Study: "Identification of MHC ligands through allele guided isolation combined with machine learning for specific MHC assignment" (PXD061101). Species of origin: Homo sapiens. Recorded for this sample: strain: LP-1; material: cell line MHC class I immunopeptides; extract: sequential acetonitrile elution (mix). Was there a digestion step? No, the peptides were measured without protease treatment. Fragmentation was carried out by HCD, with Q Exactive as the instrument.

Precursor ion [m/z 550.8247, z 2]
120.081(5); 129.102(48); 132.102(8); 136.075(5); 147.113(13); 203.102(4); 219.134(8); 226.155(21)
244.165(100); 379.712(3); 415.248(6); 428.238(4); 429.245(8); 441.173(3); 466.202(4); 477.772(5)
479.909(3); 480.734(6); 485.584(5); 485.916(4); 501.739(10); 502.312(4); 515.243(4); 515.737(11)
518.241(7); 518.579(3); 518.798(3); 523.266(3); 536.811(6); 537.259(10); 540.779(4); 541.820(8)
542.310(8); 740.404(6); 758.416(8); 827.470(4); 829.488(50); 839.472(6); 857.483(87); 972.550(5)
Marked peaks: y1 +K (147.113), y2 +P (244.165), y9 (972.550), b7 (758.416), b7++ (379.712), b8 +V (857.483), b8++ (429.245), b9++ +P (477.772), y1-H2O (129.102), y2-H2O (226.155), b7-H2O (740.404), b8-H2O (839.472), a8 (829.488), parent-H2O++ (541.820), parent-NH3++ (542.310)
Sequence: KTRDGLSVPK (90%)
Chemical formula: C47H85N15O15; Calculated monoisotopic mass: 1099.6350 Da; Matched intensity: 74%; Bonds covered: 4 of 9; Source protein: UPF0688 protein C1orf174 (C1orf174, Q8IYL3); Precursor neutral mass: 1099.635 Da